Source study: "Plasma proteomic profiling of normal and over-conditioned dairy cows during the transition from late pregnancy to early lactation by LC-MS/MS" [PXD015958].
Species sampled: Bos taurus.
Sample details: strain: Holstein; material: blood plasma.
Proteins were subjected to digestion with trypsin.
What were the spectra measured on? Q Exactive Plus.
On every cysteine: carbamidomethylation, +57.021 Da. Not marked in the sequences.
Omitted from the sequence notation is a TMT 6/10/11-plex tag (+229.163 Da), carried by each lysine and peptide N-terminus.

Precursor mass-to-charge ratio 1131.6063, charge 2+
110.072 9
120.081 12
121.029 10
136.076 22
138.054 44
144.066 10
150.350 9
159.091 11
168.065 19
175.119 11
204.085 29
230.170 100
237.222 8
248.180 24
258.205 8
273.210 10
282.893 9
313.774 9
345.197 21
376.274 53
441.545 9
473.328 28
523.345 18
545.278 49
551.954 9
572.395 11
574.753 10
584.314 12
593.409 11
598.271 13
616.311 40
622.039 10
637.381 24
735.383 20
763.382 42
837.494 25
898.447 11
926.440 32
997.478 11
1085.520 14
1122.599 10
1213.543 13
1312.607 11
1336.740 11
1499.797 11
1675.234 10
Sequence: DAEAFYASEVLSINFK
Match probability: 99%
Modifications: only the fixed ones | Formula: C99[13C]8H162N20[15N]2O31 | Theoretical neutral mass: 2261.1985 Da | Precursor error: -0.2 ppm | Matched intensity: 60% | Cleavages seen: 12 of 15 | Organism: Bos taurus
Explained peaks: F immonium (120.081); Y immonium (136.076); cleaved tag (230.170); b1 (345.197); y1 (376.274); y2 (523.345); b3 (545.278); b4 (616.311); y3 (637.381); a5 (735.383); b5 (763.382); y5 (837.494); a6 (898.447); b6 (926.440); b7 (997.478); precursor-H2O++ (1122.599); b9 (1213.543); b10 (1312.607); y10 (1336.740); y11 (1499.797)